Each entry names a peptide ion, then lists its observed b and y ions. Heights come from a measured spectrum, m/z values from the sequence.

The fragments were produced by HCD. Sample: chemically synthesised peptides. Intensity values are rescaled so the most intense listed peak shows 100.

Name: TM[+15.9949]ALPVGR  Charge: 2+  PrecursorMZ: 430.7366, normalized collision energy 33
(175.119) 73 y1
(214.634) 4 y4^2
(232.140) 23 y2
(249.090) 36 b2
(271.176) 8 y5^2
(320.127) 33 b3
(331.209) 2 y3
(428.262) 100 y4
(433.212) 3 b4
(541.346) 28 y5
(612.383) 91 y6
(759.418) 2 y7

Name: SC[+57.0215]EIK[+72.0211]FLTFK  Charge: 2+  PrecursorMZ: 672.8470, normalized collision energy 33
(147.113) 36 y1
(294.181) 42 y2
(395.229) 66 y3
(428.252) 3 y6^2
(484.794) 3 y7^2
(508.313) 43 y4
(655.381) 81 y5
(855.497) 100 y6
(968.582) 66 y7
(1097.624) 81 y8

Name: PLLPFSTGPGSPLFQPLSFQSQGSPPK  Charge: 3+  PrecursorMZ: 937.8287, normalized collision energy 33
(147.113) 13 y1
(171.113) 3 y3^2
(211.144) 73 b2
(244.166) 26 y2
(324.228) 29 b3
(341.218) 100 y3
(421.281) 4 b4
(428.250) 10 y4
(485.272) 10 y5
(568.349) 10 b5
(613.330) 5 y6
(636.833) 12 y12^2
(655.381) 8 b6
(700.362) 21 y7
(756.429) 5 b7
(813.451) 8 b8
(828.421) 10 y8
(967.525) 5 b10
(975.489) 17 y9
(1054.557) 25 b11
(1062.521) 47 y10
(1175.605) 11 y11
(1244.629) 69 y24^2
(1264.694) 15 b13
(1272.658) 75 y12

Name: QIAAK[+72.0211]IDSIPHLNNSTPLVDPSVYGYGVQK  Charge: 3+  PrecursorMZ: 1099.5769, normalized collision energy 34
(147.113) 13 y1
(242.150) 28 b2
(275.171) 14 y2
(313.187) 22 b3
(326.177) 4 y6^2
(374.240) 7 y3
(384.224) 15 b4
(431.261) 26 y4
(584.340) 8 b5
(594.325) 15 y5
(651.346) 41 y6
(814.409) 39 y7
(913.478) 9 y8
(1097.563) 100 y10
(1143.082) 6 y21^2
(1212.589) 23 y11
(1311.658) 11 y12
(1521.795) 18 y14

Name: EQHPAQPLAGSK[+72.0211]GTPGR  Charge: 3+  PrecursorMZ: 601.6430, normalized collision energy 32
(165.100) 5 y3^2
(175.119) 30 y1
(198.087) 2 b3^2
(232.140) 5 y2
(244.135) 2 y5^2
(258.108) 4 b2
(329.193) 37 y3
(344.193) 24 y6^2
(346.162) 23 b6^2
(387.709) 7 y7^2
(394.688) 22 b7^2
(416.220) 6 y8^2
(430.241) 17 y4
(451.230) 10 b8^2
(451.738) 11 y9^2
(486.749) 2 b9^2
(487.262) 100 y5
(515.259) 5 b10^2
(556.807) 8 y11^2
(563.257) 15 b5
(620.836) 1 y12^2
(687.378) 20 y6
(691.316) 91 b6
(737.868) 4 b14^2
(773.410) 7 y15^2
(774.410) 23 y7
(788.369) 3 b7
(831.432) 68 y8
(901.453) 13 b8
(902.469) 94 y9
(972.490) 10 b9
(1015.553) 3 y10
(1029.511) 2 b10
(1112.606) 3 y11
(1116.543) 4 b11
(1240.664) 2 y12
(1408.754) 1 y14

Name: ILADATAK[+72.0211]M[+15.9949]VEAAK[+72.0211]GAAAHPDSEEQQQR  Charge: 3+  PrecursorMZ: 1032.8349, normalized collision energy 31
(175.119) 11 y1
(227.175) 72 b2
(298.213) 33 b3
(303.178) 6 y2
(413.239) 28 b4
(431.236) 5 y3
(484.277) 16 b5
(502.260) 4 b9^2
(558.749) 1 y9^2
(585.324) 20 b6
(616.316) 1 b11^2
(627.279) 7 y10^2
(656.361) 17 b7
(662.797) 9 y11^2
(688.337) 2 y5
(698.316) 4 y12^2
(762.345) 37 y14^2
(817.380) 3 y6
(856.477) 16 b8
(862.403) 26 y15^2
(897.922) 35 y16^2
(904.412) 17 y7
(933.440) 42 y17^2
(991.007) 1 b19^2
(997.962) 77 y18^2
(1003.513) 15 b9
(1019.439) 3 y8
(1047.496) 100 y19^2
(1097.046) 2 b21^2
(1102.581) 6 b10
(1116.492) 83 y9
(1121.014) 79 y20^2
(1221.072) 95 y21^2
(1231.624) 1 b11
(1253.551) 21 y10
(1256.590) 59 y22^2
(1307.114) 69 y23^2
(1324.588) 15 y11
(1333.634) 1 b25^2
(1342.633) 19 y24^2
(1395.625) 12 y12
(1397.664) 5 b26^2
(1400.146) 24 y25^2
(1435.665) 29 y26^2
(1466.662) 7 y13
(1492.207) 6 y27^2
(1794.837) 2 y16

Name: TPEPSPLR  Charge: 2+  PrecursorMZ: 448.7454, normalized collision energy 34
(175.119) 68 y1
(199.108) 2 b2
(236.648) 1 y4^2
(285.174) 9 y5^2
(288.203) 1 y2
(398.222) 2 y7^2
(472.288) 15 y4
(569.341) 100 y5
(698.383) 24 y6
(795.436) 4 y7

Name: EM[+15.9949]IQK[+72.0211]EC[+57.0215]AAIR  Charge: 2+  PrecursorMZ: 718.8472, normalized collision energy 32
(175.119) 100 y1
(277.085) 51 b2
(288.203) 21 y2
(359.240) 14 y3
(390.169) 14 b3
(430.277) 30 y4
(1047.525) 2 y8
(1149.491) 1 b9

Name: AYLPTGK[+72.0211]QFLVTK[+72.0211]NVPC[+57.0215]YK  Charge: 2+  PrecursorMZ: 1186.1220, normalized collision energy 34
(147.113) 24 y1
(235.108) 100 b2
(310.176) 42 y2
(348.192) 18 b3
(803.430) 16 b7

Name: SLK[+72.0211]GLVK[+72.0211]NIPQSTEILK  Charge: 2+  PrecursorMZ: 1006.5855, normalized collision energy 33
(147.113) 7 y1
(201.123) 4 b2
(260.197) 7 y2
(373.281) 4 y3
(401.239) 21 b3
(458.261) 19 b4
(502.324) 4 y4
(571.345) 13 b5
(603.371) 5 y5
(670.413) 8 b6
(690.403) 10 y6
(818.462) 4 y7
(870.529) 2 b7
(915.515) 100 y8
(984.572) 2 b8
(1028.599) 12 y9
(1097.656) 6 b9
(1142.642) 23 y10
(1342.758) 32 y11
(1441.826) 16 y12
(1554.910) 2 y13
(1611.932) 12 y14

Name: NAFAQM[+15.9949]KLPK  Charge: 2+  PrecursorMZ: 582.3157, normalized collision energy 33
(147.113) 1 y1
(186.087) 75 b2
(333.156) 100 b3
(831.476) 88 y7
(978.544) 24 y8
(1049.581) 10 y9

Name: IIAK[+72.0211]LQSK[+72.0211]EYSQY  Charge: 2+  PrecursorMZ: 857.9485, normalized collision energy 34
(182.081) 22 y1
(227.175) 75 b2
(298.213) 19 b3
(310.140) 37 y2
(397.172) 22 y3
(498.329) 100 b4
(611.413) 40 b5
(739.471) 32 b6
(826.503) 20 b7
(1155.662) 20 b9